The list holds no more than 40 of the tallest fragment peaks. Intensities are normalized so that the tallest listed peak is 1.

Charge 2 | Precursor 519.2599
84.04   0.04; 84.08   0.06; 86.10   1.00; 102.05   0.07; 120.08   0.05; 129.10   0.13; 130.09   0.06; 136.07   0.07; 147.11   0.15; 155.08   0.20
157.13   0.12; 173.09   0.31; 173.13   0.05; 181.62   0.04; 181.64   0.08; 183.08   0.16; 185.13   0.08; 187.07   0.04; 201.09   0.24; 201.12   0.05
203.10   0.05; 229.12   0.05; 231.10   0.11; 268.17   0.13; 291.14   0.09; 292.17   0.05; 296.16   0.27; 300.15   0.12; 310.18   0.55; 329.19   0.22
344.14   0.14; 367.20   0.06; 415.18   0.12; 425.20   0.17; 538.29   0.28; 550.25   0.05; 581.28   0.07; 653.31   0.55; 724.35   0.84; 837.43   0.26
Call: EALADLDYK
Reliability: 0.99
Lower-ranked matches: none close
Modified residues: none; Formula: C46H72N10O17; Backbone bonds with an ion: 7 of 8; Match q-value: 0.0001; Residues whose order the peaks leave open: E1-A2
Peak assignments:
| m/z | ion |
|---|---|
| 84.04 | imm E-H2O |
| 84.08 | imm K-NH3 |
| 86.10 | imm L/I |
| 102.05 | a1 |
| 129.10 | y1-H2O |
| 130.09 | y1-NH3 |
| 136.07 | imm Y |
| 147.11 | y1 |
| 157.13 | int(AL-CO) |
| 173.09 | a2 |
| 183.08 | b2-H2O |
| 185.13 | int(AL) |
| 187.07 | int(AD) |
| 201.09 | b2 |
| 201.12 | int(DL-CO) |
| 229.12 | int(DL) |
| 292.17 | y2-H2O |
| 296.16 | b3-H2O |
| 300.15 | int(LAD) |
| 310.18 | y2 |
| 344.14 | int(DLD) |
| 367.20 | b4-H2O |
| 415.18 | int(ADLD) |
| 425.20 | y3 |
| 538.29 | y4 |
| 653.31 | y5 |
| 724.35 | y6 |
| 837.43 | y7 |

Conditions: The sample analysed here came from Arabidopsis thaliana. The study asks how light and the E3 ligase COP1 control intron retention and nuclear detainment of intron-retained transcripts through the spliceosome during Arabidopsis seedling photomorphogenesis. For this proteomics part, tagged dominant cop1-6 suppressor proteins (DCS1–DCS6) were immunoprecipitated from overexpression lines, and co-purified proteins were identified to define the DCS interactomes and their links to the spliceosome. The sample: genotype: DCS2 overexpression (YFP tag); treatment: immunoprecipitation bait DCS2 (YFP tag). Proteins were cut into peptides with trypsin. Instrument and fragmentation method: Orbitrap Fusion, HCD.